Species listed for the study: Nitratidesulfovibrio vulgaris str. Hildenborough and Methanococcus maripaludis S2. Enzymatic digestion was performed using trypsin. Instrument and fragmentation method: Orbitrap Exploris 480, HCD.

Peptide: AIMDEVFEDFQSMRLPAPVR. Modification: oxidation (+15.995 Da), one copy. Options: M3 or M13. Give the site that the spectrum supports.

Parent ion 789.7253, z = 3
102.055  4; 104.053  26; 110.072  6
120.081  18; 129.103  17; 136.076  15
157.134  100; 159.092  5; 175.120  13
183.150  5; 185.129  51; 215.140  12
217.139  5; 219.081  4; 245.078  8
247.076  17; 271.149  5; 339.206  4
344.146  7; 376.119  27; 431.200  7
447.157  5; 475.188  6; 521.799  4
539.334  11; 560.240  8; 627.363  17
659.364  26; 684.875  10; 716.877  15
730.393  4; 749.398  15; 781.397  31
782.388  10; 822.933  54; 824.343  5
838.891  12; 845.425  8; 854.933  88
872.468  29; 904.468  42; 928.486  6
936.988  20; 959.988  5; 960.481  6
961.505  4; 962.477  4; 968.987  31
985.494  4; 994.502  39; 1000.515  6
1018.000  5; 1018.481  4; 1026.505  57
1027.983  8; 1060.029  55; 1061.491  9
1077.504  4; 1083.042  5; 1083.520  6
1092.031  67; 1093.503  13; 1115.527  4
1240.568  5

The modification sits at M13, so the peptide is AIMDEVFEDFQSM(+15.99)RLPAPVR. ion(s): y14++ at 854.933, y15++ at 904.468 and y17++ at 1026.505 | fits: M13 | does not fit: M3.

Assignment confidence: 99%
Explained peaks: 175.120 y1, 539.334 y5, 521.799 y9++, 659.364 y11++, 716.877 y12++, 781.397 y13++, 854.933 y14++, 904.468 y15++, 968.987 y16++, 1026.505 y17++, 1092.031 y18++, 185.129 b2, 431.200 b4, 560.240 b5, 627.363 y11-CH4SO++, 684.875 y12-CH4SO++, 749.398 y13-CH4SO++, 822.933 y14-CH4SO++, 872.468 y15-CH4SO++, 936.988 y16-CH4SO++, 959.988 y16-H2O++, 960.481 y16-NH3++, 994.502 y17-CH4SO++, 1018.000 y17-NH3++, 1060.029 y18-CH4SO++, 1083.520 y18-NH3++, 157.134 a2, 219.081 int(MD-CO), 245.078 int(DE), 247.076 int(MD), 344.146 int(DEV), 376.119 int(MDE), 475.188 int(MDEV), 102.055 imm. E, 104.053 imm. M, 120.081 imm. F